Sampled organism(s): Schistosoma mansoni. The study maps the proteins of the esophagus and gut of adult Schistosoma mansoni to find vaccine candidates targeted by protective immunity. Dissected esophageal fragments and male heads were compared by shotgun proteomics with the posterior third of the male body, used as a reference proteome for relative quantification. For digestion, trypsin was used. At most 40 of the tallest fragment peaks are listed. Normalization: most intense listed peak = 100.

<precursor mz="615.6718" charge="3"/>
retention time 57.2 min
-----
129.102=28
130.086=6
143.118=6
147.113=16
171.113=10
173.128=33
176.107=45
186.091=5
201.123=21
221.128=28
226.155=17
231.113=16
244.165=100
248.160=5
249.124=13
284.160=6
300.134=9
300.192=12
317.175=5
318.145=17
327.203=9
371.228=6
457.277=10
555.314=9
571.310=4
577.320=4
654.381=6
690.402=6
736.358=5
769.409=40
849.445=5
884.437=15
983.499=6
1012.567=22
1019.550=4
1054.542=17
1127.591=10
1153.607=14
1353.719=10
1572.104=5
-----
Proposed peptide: FTSLVAVDPTKLDVDPK, high
Modifications: none; Matched intensity: 53%; Bonds covered: 5 of 16; Protein: Putative vacuolar protein sorting 26, vps26 (A0A3Q0KV65); Protein's organism: Schistosoma mansoni; Precursor neutral mass: 1843.994 Da; Order taken from the database: F1-T2, S3-V7, P9-D15
Annotated peaks:
ion	m/z
y(1)-H2O	129.10
y(1)-NH3	130.09
y(1)	147.11
a(2)	221.13
y(2)-H2O	226.16
b(2)-H2O	231.11
y(2)	244.17
b(2)	249.12
internal-SLV	300.19
b(3)-H2O	318.15
internal-PTK	327.20
internal-SLVA	371.23
internal-PTKLD	555.31
b(11)-H2O^2	571.31
internal-PTKLDV	654.38
y(9)	1012.57
y(10)	1127.59